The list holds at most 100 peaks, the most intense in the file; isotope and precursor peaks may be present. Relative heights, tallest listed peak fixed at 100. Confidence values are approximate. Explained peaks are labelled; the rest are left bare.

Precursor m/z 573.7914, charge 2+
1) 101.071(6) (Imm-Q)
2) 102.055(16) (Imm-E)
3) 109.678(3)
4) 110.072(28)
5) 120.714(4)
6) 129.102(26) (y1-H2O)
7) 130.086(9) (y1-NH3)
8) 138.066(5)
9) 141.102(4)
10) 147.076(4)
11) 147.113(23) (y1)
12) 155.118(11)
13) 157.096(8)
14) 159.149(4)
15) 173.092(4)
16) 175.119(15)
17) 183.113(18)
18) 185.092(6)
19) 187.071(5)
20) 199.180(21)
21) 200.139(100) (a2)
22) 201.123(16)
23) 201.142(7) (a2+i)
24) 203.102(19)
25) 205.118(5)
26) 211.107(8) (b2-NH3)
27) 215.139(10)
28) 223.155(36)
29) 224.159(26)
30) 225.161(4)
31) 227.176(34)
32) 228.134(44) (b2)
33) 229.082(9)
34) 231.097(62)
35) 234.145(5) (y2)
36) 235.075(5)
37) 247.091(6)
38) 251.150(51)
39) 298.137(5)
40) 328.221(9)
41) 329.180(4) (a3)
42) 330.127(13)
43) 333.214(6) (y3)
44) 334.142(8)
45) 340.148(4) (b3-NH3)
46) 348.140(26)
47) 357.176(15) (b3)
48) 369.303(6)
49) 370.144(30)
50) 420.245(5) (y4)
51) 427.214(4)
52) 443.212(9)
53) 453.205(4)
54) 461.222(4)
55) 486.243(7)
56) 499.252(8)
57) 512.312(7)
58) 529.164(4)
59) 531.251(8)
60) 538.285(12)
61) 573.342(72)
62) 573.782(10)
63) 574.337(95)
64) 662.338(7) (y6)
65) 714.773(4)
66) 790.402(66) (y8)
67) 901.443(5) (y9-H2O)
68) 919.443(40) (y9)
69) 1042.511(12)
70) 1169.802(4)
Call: NLEGANQSVSK
Estimated confidence: 0.99
PTMs: none
Elemental formula: C46H79N15O19
Precursor error: +0.5 ppm
Explained intensity: 34%
Bonds covered: 7 of 10
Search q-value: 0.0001
Protein's organism: Danio rerio
Observed mass: 1145.568 Da
Order taken from the database: N1-L2, G4-A5, N6-Q7

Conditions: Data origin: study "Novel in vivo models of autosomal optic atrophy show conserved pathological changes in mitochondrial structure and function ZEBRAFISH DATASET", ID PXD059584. The biological material was derived from Danio rerio. Conditions of this sample: material: larval heads. Digestion was done with trypsin. Instrument of acquisition: Q Exactive. Where isotope peaks gave a fragment's charge, it was converted to its singly charged m/z.